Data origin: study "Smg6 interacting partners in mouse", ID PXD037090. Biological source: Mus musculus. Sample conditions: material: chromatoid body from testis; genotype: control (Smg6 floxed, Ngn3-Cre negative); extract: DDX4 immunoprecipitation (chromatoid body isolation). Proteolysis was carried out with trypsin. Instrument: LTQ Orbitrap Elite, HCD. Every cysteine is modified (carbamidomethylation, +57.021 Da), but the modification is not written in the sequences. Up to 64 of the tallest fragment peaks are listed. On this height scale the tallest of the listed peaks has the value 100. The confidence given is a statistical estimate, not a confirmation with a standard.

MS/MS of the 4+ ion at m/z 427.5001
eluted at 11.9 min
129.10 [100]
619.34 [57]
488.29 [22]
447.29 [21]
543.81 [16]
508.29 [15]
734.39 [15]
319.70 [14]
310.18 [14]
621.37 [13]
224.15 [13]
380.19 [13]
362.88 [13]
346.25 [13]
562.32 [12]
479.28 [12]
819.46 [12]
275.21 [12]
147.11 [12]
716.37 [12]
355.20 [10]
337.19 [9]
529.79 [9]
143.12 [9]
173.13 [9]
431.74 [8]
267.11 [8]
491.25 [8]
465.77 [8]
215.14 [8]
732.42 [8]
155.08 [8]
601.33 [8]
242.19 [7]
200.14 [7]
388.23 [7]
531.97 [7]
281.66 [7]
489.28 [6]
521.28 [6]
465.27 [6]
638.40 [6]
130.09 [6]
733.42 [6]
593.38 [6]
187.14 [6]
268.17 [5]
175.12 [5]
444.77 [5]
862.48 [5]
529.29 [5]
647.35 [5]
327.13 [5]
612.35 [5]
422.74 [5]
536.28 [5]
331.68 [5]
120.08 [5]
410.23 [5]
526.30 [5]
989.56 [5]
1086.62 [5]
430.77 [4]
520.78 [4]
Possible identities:
1. IKIEHPGLSIGDTAKK: almost certain, 99%
Chemical formula: C76H131N21O23
Precursor error: -0.8 ppm
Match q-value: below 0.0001
Observed mass: 1705.971 Da
Stretches of unproven order: I3-H5
Assignments:
ion	m/z
y1-18	129.10
y1-17	130.09
y1	147.11
int. PG	155.08
int. AK	200.14
y4(2+)	224.15
b2	242.19
int. EH	267.11
int. PGL	268.17
y2	275.21
y5(2+)	281.66
y6(2+)	310.18
y3	346.25
int. PGLS	355.20
y11(3+)	362.88
int. IEH	380.19
b7(2+)	388.23
y8(2+)	410.23
b8(2+)	444.77
y4	447.29
b9-18(2+)	479.28
b9(2+)	488.29
int. KIEH	508.29
y15(3+)	531.97
y11(2+)	543.81
y5	562.32
a5	593.38
y6-18	601.33
y6	619.34
b5	621.37
y7	732.42
y8	819.46
y10	989.56
y11	1086.62